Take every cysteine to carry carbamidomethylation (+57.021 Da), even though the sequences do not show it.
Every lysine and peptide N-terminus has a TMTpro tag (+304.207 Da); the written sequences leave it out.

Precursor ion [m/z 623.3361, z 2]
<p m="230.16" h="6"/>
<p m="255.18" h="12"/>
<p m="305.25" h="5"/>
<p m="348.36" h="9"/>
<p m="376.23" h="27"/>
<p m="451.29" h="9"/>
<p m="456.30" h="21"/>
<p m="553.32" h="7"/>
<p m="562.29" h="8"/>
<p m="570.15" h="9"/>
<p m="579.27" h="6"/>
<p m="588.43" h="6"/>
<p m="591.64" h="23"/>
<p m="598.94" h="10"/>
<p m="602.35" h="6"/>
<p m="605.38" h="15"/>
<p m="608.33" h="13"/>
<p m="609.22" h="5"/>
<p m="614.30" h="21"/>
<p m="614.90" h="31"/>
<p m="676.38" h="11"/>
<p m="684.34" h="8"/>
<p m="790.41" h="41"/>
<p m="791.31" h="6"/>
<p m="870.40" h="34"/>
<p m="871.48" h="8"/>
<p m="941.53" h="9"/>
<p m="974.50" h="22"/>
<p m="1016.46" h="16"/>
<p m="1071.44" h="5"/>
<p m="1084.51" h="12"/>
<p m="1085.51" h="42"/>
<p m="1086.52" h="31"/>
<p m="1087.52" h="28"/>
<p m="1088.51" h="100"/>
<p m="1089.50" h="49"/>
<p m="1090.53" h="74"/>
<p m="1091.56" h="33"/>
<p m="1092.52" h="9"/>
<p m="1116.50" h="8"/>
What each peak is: 255.18 is y2-NH3, 348.36 is a1, 376.23 is b1, 456.30 is y4, 553.32 is y5-NH3, 562.29 is b2, 570.15 is y5, 614.30 is precursor-H2O²⁺, 676.38 is b3, 684.34 is y6, 790.41 is b4, 791.31 is b4 iso1, 870.40 is y7, 871.48 is y7 iso1, 974.50 is b6, 1071.44 is b7
Candidates, best first: {"AWNNPSPR": "firm, 99%"}
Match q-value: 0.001; Source protein: Ribosomal biogenesis protein LAS1L (LAS1L, Q9Y4W2); Location: 296-303; Protein's organism: Homo sapiens; Order not shown by the fragments: P5-S6

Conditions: Taxonomy: Homo sapiens. The sample: strain: HEK293; material: streptavidin pulldown of cell lysate; extract: biotinylated proteins (BASU proximity labelling, streptavidin enrichment); mixed conditions: ZIKV sfRNA-BoxB or control RNA motif, Zika virus or mock infection. Digestion was done with trypsin. Peptides were fragmented with CID and the spectra were recorded on Q Exactive HF. Fragments were measured at unit resolution, so match them within 0.5 m/z.